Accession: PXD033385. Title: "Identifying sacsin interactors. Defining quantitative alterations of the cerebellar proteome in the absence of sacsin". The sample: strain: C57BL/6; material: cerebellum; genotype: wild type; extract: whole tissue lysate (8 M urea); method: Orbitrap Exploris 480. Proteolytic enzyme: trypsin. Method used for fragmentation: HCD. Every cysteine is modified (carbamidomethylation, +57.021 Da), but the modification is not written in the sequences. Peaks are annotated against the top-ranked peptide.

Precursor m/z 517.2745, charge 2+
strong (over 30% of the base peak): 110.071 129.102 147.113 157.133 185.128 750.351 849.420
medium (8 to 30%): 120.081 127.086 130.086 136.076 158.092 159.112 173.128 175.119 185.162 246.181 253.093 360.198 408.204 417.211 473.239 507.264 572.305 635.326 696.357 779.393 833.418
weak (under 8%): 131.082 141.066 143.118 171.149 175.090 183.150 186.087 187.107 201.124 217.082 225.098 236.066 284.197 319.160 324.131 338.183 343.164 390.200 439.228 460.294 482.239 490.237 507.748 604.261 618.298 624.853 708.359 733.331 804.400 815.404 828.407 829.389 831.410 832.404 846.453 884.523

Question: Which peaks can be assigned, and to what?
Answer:
120.08	imm. F
157.13	a2+
158.09	y1-NH3+
175.12	y1+
185.13	b2+
186.09	int. GQ
284.20	b3+
343.16	int. VDQ
360.20	y3+
473.24	y8-NH3++
490.24	y4-NH3+
507.26	y4+
618.30	y5-NH3+
635.33	y5+
733.33	y6-NH3+
750.35	y6+
831.41	y7-H2O+
849.42	y7+

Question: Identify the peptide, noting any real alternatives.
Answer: {"AIVDQFGQR": "99%"}

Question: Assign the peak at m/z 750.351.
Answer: m/z 750.351 represents y6+, namely the last 6 residues (DQFGQR), charge 1+.

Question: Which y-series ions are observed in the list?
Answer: y1, y3, y4, y5, y6 and y7.

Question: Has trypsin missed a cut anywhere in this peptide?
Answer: Count: 0.

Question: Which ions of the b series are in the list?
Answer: b2 and b3.